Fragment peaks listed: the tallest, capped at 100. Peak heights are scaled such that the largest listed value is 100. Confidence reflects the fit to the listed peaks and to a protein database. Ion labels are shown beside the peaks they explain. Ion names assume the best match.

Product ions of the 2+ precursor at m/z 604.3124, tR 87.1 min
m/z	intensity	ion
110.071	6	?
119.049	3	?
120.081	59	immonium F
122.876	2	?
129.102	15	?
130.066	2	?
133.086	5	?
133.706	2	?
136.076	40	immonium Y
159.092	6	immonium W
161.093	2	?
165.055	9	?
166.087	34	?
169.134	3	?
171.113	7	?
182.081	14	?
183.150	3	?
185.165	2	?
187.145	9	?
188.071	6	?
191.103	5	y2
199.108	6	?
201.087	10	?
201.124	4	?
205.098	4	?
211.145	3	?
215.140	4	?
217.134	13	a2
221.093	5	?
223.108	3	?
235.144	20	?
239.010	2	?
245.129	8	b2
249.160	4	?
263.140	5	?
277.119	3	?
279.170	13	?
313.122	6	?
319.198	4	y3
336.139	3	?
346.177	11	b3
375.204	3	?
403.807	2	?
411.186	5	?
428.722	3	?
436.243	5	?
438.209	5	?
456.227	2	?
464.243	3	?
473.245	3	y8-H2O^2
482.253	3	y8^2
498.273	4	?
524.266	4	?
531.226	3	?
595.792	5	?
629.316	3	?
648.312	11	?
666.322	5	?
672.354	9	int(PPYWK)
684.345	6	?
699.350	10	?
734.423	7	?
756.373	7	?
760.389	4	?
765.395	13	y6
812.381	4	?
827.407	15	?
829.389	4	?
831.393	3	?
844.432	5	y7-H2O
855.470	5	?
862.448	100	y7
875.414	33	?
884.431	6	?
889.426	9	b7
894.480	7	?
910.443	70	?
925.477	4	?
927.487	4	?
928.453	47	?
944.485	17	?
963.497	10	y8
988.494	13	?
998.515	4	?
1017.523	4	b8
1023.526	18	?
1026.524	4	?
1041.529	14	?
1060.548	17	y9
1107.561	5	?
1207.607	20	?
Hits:
1) FPTPPYWKTA [confident]
Molecular formula: C61H82N12O14; Calculated monoisotopic mass: 1206.6073 Da; Explained intensity: 34%; Cleavages seen: 6 of 9; Species: Homo sapiens; Measured neutral mass: 1206.610 Da
Looks chimeric with: VYLDHAGATLF (2+, m/z 603.81): 166.087 y1 | 263.140 b2 | 279.170 y2 | 699.350 b6 | 756.373 b7 | 827.407 b8 | 928.453 b9 | 944.485 y9

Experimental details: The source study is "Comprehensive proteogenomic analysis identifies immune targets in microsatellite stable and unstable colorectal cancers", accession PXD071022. Sample species: Homo sapiens. Sample conditions: material: primary tumor tissue (colon); clinical group: colorectal adenocarcinoma; extract: HLA class I peptides (W6/32 immunoprecipitation). The peptides were not produced by a protease digestion step. Instrument used: Orbitrap Ascend.